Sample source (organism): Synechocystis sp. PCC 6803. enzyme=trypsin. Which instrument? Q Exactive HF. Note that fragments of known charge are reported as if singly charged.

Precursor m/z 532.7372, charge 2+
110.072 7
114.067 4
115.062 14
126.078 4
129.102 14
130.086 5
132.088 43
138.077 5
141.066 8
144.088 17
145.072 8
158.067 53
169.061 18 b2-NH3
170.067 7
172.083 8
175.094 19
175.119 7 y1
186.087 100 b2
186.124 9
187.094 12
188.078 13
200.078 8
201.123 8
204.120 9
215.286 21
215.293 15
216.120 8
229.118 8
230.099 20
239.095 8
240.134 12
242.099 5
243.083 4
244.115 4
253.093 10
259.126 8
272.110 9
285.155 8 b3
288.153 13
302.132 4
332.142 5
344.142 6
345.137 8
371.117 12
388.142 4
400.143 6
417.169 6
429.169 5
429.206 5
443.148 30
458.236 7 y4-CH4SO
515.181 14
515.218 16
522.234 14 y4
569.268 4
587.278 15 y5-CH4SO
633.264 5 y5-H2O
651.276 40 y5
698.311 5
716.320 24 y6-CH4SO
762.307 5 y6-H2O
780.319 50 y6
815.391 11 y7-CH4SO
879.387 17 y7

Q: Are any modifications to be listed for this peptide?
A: Yes, it carries oxidation on M7.

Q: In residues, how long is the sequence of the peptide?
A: Peptide length = 9 residues.

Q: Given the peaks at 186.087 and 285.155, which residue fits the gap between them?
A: Measured gap 99.068 versus residue mass 99.068: a match to valine (V).

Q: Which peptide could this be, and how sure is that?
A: ANVEEAM(ox)ER (0.99)

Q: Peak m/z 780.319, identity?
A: Peak at m/z 780.319, assigned y6: the last 6 residues (EEAMER), charge 1+.

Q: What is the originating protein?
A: LL-diaminopimelate aminotransferase (dapL, Q55828), residues 396 to 404.

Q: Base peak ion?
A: The ion b2 accounts for m/z 186.087: the first 2 residues (AN), charge 1+.